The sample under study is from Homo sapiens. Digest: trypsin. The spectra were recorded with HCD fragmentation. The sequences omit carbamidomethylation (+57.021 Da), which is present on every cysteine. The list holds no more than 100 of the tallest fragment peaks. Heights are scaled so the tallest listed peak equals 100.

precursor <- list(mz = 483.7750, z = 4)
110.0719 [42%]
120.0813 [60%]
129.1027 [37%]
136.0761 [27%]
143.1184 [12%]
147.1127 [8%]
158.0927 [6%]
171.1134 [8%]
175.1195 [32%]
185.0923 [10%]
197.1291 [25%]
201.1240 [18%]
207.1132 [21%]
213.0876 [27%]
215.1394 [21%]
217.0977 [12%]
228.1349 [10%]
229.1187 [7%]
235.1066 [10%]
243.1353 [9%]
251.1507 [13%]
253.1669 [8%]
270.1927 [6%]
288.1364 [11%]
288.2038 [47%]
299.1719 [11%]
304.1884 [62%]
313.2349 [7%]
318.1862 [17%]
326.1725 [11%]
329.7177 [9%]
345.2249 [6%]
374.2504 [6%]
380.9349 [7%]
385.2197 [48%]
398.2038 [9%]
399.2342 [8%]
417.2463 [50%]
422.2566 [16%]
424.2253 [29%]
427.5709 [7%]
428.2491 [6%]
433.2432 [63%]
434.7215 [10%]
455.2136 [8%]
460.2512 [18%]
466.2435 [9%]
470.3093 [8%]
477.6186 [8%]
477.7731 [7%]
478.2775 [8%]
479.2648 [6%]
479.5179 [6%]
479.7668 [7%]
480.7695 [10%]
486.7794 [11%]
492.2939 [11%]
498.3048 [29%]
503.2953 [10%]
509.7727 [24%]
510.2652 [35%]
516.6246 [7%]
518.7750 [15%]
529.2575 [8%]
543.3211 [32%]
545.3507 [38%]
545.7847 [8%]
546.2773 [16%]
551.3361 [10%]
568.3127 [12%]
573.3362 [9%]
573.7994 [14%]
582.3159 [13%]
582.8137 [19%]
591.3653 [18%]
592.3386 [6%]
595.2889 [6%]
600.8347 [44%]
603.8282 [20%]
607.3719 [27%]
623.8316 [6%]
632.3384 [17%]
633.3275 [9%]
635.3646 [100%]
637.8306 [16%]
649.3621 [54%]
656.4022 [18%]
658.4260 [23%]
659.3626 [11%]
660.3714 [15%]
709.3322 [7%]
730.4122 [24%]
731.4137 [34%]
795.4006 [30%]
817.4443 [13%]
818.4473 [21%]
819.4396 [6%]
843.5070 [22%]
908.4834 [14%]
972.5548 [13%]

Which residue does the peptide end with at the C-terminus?
Arginine [R].

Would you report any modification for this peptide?
None to report.

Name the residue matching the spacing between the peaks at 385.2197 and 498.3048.
Gap: 113.0851 | Match: leucine or isoleucine (L/I) | Residue mass: 113.0841

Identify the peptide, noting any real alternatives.
LRDLHPDLEGQLKELR (prob. 0.99)

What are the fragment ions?
110.07: imm(H); 158.09: y1-NH3; 175.12: y1; 185.09: int. PD-CO; 201.12: int. DL-CO; 213.09: int. PD; 215.14: int. LE-CO; 229.12: int. DL; 243.14: int. LE; 251.15: int. LH; 253.17: b2-NH3; 270.19: b2; 288.20: y2; 299.17: int. GQL; 318.19: b5^2; 326.17: int. PDL; 329.72: y5^2; 385.22: b3; 399.23: y3-H2O; 417.25: y3; 422.26: y7^2; 424.23: b7^2; 433.24: y11^3; 455.21: int. PDLE; 470.31: a4; 477.77: y8-H2O^2; 478.28: y8-H2O^2+i; 479.52: precursor-NH3^4; 479.77: precursor-NH3^4+i; 480.77: b8^2; 486.78: y8^2; 498.30: b4; 516.62: y13^3; 543.32: y9^2; 573.80: b10^2; 600.83: y10^2; 607.37: a5; 635.36: b5; 637.83: b11^2; 649.36: y11^2; 658.43: y5; 843.51: y7; 972.55: y8

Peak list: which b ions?
b2, b3, b4, b5, b7, b8, b10 and b11.

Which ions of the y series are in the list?
y1, y2, y3, y5, y7, y8, y9, y10, y11 and y13.